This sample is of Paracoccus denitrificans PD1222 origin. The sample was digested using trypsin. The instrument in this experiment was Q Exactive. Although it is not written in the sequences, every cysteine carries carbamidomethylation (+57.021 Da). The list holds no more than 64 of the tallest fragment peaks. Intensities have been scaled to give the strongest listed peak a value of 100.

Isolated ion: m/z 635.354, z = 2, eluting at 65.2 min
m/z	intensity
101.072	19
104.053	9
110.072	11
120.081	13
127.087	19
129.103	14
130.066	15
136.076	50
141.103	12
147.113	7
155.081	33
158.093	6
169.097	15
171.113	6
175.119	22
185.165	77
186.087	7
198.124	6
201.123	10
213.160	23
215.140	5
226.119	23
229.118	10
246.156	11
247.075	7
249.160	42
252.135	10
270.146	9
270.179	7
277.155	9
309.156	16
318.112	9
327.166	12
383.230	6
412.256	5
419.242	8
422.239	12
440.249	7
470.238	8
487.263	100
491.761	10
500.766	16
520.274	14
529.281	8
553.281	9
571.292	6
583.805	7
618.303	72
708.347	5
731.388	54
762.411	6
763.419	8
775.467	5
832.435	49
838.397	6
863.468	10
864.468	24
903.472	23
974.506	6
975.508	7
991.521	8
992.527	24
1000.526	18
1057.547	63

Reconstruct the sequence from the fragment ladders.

At charge 2+, a precursor m/z of 635.354 gives a neutral mass of 1268.693 Da.

y series, C-terminal end first, starting from the mass of water plus a proton (19.018):
y1 175.119: +156.101 = R
y2 246.156: +71.037 = A
y ion 487.263: +241.107 = a gap that this step does not resolve
y ion 618.303: +131.040 = M
y ion 731.388: +113.085 = L/I
y ion 832.435: +101.047 = T
y ion 903.472: +71.037 = A
y ion 1000.526: +97.054 = P
y ion 1057.547: +57.021 = G
What remains between the final y ion and the whole peptide (MH+)? 212.15 = possibly L/I + V

b ladder as read from the N-terminus, with a proton (1.007) as the base:
b2 213.160: +212.153 = possibly L/I + V
b3 270.179: +57.019 = G

From these steps alone: [212.153 Da]GPATLM[241.107 Da]AR. Any L could be I.

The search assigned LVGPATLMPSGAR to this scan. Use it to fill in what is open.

The gap of 212.153 is LV, calculated 212.152.
The gap of 241.107 is PSG, calculated 241.106.
Its calculated mass is 1268.691 Da, and the precursor gives 1268.693.

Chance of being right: 99%
Annotation: 487.263 y5 | 185.165 a2 | 618.303 y6 | 1057.547 y11 | 731.388 y7 | 832.435 y8 | 155.081 int GP | 903.472 y9 | 226.119 int GPA | 213.160 b2 | 175.119 y1 | 127.087 int GP-CO | 1000.526 y10 | 500.766 y10++ | 169.097 int PA | 520.274 y11-H2O++ | 327.166 int GPAT | 141.103 int PA-CO | 246.156 y2 | 491.761 y10-H2O++ | 252.135 int PAT-H2O | 104.053 imm(M) | 270.146 int PAT | 529.281 y11++ | 470.238 y5-NH3 | 270.179 b3 | 383.230 int PATL | 158.093 y1-NH3 | 215.140 int TL